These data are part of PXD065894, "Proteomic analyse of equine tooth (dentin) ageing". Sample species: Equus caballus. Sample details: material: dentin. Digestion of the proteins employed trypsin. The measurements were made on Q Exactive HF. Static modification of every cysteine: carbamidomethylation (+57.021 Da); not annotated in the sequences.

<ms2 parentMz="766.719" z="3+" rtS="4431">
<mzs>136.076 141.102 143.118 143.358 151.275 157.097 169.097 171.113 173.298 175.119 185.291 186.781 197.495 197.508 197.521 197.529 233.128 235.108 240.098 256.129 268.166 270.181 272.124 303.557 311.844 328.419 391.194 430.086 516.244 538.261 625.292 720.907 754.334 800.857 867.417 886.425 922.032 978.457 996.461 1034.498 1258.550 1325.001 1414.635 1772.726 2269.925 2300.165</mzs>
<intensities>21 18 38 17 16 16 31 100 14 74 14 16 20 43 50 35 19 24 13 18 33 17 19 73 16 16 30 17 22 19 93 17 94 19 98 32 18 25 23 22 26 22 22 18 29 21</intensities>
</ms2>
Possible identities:
  VAVPYSPAVGVDFELESFSER (0.99)
Chemical formula: C105H156N24O34 | Share of listed intensity explained: 60% | Bond coverage: 11 of 20 | Source protein: Carboxypeptidase E (CPE, A0A9L0RG82) | Observed mass: 2297.135 Da | Order taken from the database: V1-A2, P4-V9, G10-V11, D12-F13, S19-E20
Ions assigned:
136.076: Y immonium
141.102: internal PA-CO
143.118: a(2)
157.097: internal VG
169.097: internal PA
171.113: b(2)
175.119: y(1)
235.108: internal SF
256.129: internal SPA
268.166: internal AVP
270.181: b(3)
272.124: internal GVD
391.194: y(3)
516.244: internal PYSPA
538.261: y(4)
625.292: y(5)
754.334: y(6)
867.417: y(7)
978.457: y(8)-H2O
996.461: y(8)
1258.550: y(10)
1414.635: y(12)